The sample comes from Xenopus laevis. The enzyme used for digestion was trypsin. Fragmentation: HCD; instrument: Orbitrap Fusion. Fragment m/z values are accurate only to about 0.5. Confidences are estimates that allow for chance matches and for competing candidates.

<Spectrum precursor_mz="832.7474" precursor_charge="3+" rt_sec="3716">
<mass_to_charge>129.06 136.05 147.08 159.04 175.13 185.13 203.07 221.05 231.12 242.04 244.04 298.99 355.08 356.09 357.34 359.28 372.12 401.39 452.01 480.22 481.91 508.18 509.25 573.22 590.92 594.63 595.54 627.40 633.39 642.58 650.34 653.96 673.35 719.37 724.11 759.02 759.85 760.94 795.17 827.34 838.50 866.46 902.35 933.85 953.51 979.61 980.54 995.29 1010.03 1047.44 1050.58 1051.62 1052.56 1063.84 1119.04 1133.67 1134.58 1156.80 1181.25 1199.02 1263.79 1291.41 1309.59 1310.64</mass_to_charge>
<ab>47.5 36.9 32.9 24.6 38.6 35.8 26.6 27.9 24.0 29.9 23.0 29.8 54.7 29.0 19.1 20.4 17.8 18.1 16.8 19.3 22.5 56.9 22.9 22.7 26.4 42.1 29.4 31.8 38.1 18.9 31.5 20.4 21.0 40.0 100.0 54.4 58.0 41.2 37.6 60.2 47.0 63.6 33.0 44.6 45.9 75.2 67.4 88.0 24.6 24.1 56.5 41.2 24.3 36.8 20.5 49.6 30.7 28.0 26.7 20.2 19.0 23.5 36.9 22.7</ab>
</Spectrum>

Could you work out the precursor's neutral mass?
It is 2495.220 Da, since (m/z − 1.00728) × 3 gives that value.

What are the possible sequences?
(ac)-AAGEHWQSALSEHALFSSLKER (confident)

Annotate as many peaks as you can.
Imm-W 159.04, y1 175.13, b2 185.13, b3 242.04, a5 480.22, b5 508.18, b5 isotope 509.25, b11++ 590.92, y6 719.37, b13++ 724.11, y13++ 759.02, y7 866.46, y16++ 902.35, y8 979.61, y17++ 995.29, y9 1050.58, y9 isotope 1051.62, y18++ 1063.84, y19-H2O++ 1119.04, y20++ 1156.80, b12 1309.59, b12 isotope 1310.64

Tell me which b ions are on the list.
b2, b3, b5, b11, b12 and b13.

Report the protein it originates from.
Nucleoporin 88kDa L homeolog (nup88.L, Q4KLQ6), residues 2 to 23 (other genes whose proteins hold it: 2).

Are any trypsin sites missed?
1, on the C-terminal side of K20.